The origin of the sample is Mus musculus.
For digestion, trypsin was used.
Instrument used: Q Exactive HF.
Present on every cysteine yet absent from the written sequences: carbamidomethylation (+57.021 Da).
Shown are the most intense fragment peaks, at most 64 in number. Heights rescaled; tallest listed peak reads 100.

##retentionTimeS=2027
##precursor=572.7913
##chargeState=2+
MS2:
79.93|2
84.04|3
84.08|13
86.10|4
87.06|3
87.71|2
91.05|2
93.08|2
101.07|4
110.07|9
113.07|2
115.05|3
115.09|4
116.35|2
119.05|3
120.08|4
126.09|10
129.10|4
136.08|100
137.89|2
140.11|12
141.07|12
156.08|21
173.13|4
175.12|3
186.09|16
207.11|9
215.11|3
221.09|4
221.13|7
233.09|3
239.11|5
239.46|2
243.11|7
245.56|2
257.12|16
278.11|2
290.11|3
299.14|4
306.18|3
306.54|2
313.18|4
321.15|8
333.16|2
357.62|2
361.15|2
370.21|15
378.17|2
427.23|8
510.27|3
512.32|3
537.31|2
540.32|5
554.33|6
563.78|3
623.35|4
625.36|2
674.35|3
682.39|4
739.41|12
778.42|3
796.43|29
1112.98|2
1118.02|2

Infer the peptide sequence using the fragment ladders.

The precursor appears at m/z 572.7913 with charge 2+; its neutral mass is 1143.568 Da.

y series read C-terminus first; origin at water plus a proton (19.018):
y1 156.08: +137.06 = H
y2 257.12: +101.04 = T
y3 370.21: +113.09 = L/I
y ion 554.33: +184.12 = tentatively A + L/I, order unknown
y ion 625.36: +71.03 = A
y ion 682.39: +57.03 = G
y ion 739.41: +57.02 = G
y ion 796.43: +57.02 = G
MH+ minus the last y ion: 348.15 = a stretch that the mass alone does not identify

In the b series, reading runs from the N-terminus and begins at a proton (1.007):
b ion 115.05: +114.04 = perhaps N, or G + G
b ion 186.09: +71.04 = A

From b 186.09, y 796.43 and the neutral mass: 163.06 = Y

Combined: {114.04}AYGGGA{184.12}LTH. These steps give only the mass of each gap. Leu and Ile weigh the same, so both are written L.

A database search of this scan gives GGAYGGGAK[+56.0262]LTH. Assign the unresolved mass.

Gap 114.04 -> GG (114.043)
Gap 184.12 -> K[+56.0262] (184.121)
Total: 1143.567 Da calculated, 1143.568 Da from the precursor.

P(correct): 0.90
Identified fragments:
- 156.08: y1
- 257.12: y2
- 370.21: y3
- 554.33: y4
- 625.36: y5
- 682.39: y6
- 739.41: y7
- 796.43: y8
- 115.05: b2
- 186.09: b3
- 239.11: y2-H2O
- 537.31: y4-NH3
- 778.42: y8-H2O
- 87.06: a2
- 563.78: parent-H2O++
- 221.09: YG internal
- 243.11: GGGA internal
- 278.11: YGG internal
- 313.18: GAK[+56.0262] internal
- 86.10: imm L/I
- 110.07: imm H
- 136.08: imm Y